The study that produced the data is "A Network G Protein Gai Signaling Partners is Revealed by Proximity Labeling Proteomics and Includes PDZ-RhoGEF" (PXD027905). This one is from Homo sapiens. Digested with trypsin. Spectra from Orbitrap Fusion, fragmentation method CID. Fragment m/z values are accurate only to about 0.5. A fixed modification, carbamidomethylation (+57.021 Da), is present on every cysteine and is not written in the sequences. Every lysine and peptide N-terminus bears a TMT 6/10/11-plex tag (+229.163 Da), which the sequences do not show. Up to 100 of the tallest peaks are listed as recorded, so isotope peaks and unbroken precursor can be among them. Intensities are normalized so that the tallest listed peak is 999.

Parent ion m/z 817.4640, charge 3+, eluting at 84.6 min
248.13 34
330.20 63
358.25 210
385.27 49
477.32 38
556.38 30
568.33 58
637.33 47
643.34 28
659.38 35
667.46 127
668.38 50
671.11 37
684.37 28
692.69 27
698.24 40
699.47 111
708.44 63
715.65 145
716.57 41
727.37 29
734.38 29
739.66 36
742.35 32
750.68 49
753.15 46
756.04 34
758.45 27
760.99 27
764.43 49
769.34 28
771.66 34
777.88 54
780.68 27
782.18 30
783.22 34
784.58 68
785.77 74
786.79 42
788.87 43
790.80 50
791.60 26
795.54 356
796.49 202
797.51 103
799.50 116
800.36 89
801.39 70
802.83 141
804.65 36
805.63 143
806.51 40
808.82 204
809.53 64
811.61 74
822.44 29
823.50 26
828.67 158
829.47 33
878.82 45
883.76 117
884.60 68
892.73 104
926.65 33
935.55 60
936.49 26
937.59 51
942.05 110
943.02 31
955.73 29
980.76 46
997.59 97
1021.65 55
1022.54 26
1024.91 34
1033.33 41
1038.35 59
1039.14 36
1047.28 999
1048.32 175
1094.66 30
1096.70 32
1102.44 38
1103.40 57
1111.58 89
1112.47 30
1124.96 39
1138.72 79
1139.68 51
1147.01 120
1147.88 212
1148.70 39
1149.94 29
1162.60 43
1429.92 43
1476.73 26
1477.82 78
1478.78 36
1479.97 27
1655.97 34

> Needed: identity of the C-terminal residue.
Arginine (R).

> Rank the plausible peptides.
QPLVQPEGSSSGGPGTKPLR (99%)

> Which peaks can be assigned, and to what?
1047.28	y(19)(2+)
795.54	b(5)
358.25	b(1)
796.49	b(5) isotope
828.67	y(15)(2+)
715.65	y(13)(2+)
667.46	b(4)
942.05	y(17)(2+)
892.73	y(16)(2+)
997.59	y(7)
1111.58	y(9)
1138.72	b(19)(2+)
568.33	b(3)
1021.65	b(7)
668.38	b(4) isotope
385.27	y(3)
1429.92	y(13)
1655.97	y(15)
1094.66	y(9)-NH3
556.38	y(9)(2+)
1112.47	y(9) isotope
727.37	b(13)(2+)
1022.54	b(7) isotope